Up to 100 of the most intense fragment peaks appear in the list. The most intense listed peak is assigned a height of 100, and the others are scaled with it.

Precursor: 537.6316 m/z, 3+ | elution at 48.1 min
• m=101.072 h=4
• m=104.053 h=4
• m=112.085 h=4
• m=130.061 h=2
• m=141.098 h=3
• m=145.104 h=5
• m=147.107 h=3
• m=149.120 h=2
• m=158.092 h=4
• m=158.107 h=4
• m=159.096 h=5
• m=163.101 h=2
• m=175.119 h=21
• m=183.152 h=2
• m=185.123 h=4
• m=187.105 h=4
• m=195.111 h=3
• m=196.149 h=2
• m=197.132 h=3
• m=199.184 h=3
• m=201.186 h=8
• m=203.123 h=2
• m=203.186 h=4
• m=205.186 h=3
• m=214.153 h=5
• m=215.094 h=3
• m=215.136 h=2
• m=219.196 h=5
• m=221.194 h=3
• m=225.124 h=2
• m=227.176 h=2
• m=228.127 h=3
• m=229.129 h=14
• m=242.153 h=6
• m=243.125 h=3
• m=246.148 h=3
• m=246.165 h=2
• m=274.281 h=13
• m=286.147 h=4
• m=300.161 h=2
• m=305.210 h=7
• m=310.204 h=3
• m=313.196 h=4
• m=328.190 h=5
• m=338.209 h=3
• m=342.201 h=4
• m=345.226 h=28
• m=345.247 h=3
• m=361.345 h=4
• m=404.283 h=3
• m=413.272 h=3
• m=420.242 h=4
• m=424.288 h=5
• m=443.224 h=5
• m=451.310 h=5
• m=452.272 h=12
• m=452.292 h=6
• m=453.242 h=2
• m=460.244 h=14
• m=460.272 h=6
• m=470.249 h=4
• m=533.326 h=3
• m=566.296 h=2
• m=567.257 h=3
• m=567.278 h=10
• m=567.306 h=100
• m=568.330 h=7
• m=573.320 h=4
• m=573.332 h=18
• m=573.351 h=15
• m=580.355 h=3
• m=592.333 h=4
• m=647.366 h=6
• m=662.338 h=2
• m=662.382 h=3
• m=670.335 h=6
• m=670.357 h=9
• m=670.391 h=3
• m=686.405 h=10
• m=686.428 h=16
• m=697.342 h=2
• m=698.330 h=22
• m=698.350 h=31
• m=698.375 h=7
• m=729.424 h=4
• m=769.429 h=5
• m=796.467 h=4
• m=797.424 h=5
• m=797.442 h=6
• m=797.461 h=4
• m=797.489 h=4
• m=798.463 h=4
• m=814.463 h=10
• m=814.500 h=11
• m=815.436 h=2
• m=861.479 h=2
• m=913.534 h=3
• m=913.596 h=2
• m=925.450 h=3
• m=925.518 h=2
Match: (itraq8)-FDMVQLIDVAR
Probability correct: 99%
Mods: an iTRAQ 8-plex tag on the N-terminus; From protein: A-Raf proto-oncogene, serine/threonine kinase (ARAF, A0ABI7VZX4); Species: Felis catus; Precursor neutral mass: 1609.873 Da; Order taken from the database: F1-D2, V9-A10
Annotation: 175.119 [y1], 345.226 [y3], 460.244 [y4], 573.332 [y5], 686.428 [y6], 814.463 [y7], 913.534 [y8], 567.306 [b2], 698.350 [b3], 797.424 [b4], 158.092 [y1-17], 229.129 [y2-17], 443.224 [y4-17], 796.467 [y7-18], 797.461 [y7-17], 424.288 [a1], 670.357 [a3], 227.176 [internal-LI], 342.201 [internal-LID], 101.072 [imm(Q)], 104.053 [imm(M)], 305.210 [intact tag]

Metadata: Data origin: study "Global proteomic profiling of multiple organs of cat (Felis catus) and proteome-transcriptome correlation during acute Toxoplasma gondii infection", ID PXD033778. Biological source: Felis catus. The sample: time: 7 days post-infection. Protease for the digest: trypsin. MS/MS acquired on TripleTOF 5600.